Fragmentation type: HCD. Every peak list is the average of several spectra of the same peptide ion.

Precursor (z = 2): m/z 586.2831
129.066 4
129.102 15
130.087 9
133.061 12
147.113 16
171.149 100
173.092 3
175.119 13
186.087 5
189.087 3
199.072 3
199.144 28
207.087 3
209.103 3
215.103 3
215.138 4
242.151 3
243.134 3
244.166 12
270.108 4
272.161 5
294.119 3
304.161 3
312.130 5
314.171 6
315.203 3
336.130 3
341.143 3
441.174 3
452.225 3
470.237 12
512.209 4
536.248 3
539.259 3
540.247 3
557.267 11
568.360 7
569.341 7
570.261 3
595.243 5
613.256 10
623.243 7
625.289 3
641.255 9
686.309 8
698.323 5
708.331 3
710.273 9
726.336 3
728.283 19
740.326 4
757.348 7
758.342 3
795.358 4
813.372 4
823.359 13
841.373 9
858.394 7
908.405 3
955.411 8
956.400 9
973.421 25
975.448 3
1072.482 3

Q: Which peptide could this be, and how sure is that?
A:
* VVDTAESHSLN, probability 99%

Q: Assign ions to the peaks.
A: y1 = 133.061, a2 = 171.149, internal TA = 173.092, b2 = 199.144, internal VD = 215.103, internal SHS-H2O = 294.119, internal SHS = 312.130, b3 = 314.171, internal ESHS = 441.174, y4-H2O = 452.225, y4 = 470.237, y5-H2O = 539.259, y5-NH3 = 540.247, y5 = 557.267, y6 = 686.309, y7-NH3 = 740.326, y7 = 757.348, y7 13C = 758.342, y8-NH3 = 841.373, y8 = 858.394, b9-H2O = 908.405, y9-H2O = 955.411, y9-NH3 = 956.400, y9 = 973.421, y10 = 1072.482

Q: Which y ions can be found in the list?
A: y1, y4, y5, y6, y7, y8, y9 and y10.

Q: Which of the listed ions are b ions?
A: b2 and b3.